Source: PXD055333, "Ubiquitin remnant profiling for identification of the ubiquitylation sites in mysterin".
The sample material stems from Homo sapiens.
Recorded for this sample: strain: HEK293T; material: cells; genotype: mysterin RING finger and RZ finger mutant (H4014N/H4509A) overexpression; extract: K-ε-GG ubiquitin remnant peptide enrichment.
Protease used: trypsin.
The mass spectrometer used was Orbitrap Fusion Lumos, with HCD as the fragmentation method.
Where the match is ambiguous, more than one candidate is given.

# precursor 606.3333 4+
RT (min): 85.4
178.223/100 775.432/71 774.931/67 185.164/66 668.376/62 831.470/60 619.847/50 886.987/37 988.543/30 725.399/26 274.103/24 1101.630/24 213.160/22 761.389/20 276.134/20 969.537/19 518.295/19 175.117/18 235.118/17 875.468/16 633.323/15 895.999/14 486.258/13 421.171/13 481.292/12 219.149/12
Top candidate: VLSGEFQIVNPHLLK[GG]DLTER
Assignment confidence: almost certain
Alternative assignments: none found
Calculated mass: 2421.3016 Da; Precursor mass error: +1.0 ppm; Matched intensity: 81%; Bond coverage: 13 of 19; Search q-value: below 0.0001; Organism: Homo sapiens; Order not fixed by the main ion series: V1-L2, S3-E5, K15-D16, L17-E19
Identified fragments: 175.117 = y1, 518.295 = y4, 875.468 = y6, 988.543 = y7, 1101.630 = y8, 619.847 = y9(2+), 668.376 = y10(2+), 725.399 = y11(2+), 774.931 = y12(2+), 831.470 = y13(2+), 213.160 = b2, 486.258 = b5, 633.323 = b6, 761.389 = b7, 886.987 = b15-NH3(2+), 185.164 = a2, 235.118 = PH internal, 274.103 = SGE internal, 276.134 = FQ internal, 421.171 = SGEF internal, 775.432 = y12(2+) M+1